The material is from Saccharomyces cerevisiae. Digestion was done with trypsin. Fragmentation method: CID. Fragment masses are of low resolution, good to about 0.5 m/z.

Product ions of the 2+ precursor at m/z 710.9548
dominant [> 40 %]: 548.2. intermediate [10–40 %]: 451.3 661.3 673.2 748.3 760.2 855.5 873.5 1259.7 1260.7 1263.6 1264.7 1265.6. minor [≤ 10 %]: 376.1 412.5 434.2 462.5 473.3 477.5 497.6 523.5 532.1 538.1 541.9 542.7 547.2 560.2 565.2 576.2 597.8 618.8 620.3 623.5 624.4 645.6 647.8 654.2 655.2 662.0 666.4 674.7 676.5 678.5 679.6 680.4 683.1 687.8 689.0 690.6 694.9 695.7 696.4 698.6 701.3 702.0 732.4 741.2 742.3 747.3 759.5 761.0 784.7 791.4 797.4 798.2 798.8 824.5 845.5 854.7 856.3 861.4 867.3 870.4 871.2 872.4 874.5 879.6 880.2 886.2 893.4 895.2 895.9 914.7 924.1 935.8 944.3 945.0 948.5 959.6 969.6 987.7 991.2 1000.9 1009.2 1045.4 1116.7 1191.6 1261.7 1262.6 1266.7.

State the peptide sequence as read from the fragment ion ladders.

The neutral mass is 1419.895 Da for the 2+ precursor at m/z 710.9548.

In the y series, reading runs from the C-terminus and begins at water plus a proton (19.018):
y1 451.3: +432.3 = K(+304.21)
y2 548.2: +96.9 = P
y3 661.3: +113.1 = L/I
y4 748.3: +87.0 = S
y5 861.4: +113.1 = L/I
y6 948.5: +87.1 = S
Whole peptide (MH+) minus the last y ion: 472.4 = a gap that fits A + P, after taking off the terminal +304.21 (order open)

b series, N-terminal end first, starting from the mass of a proton (1.007):
b2 473.3: +472.3 = a gap that fits A + P, after taking off the terminal +304.21 (order open)
b3 560.2: +86.9 = S
b4 673.2: +113.0 = L/I
b5 760.2: +87.0 = S
b6 873.5: +113.3 = L/I
MH+ less water exceeds the last b ion by 529.4, corresponding to a gap that fits K(+304.21) + P (order open)

These singly charged ions give only part of the sequence: <472.3>SLSLPK[iTRAQ8plex]. I and L are not distinguished.

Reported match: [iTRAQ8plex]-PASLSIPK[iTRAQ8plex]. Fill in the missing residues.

472.3 = [iTRAQ8plex]-PA (calculated 472.295)
Total: 1419.891 Da calculated, 1419.895 Da from the precursor.

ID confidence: high
Marked peaks: 451.3 (y1), 548.2 (y2), 661.3 (y3), 748.3 (y4), 861.4 (y5), 948.5 (y6), 473.3 (b2), 560.2 (b3), 673.2 (b4), 760.2 (b5), 873.5 (b6), 742.3 (b5-H2O), 855.5 (b6-H2O), 532.1 (a3), 702.0 (precursor-H2O(2+)), 856.3 (b6-H2O+i), 874.5 (b6+i)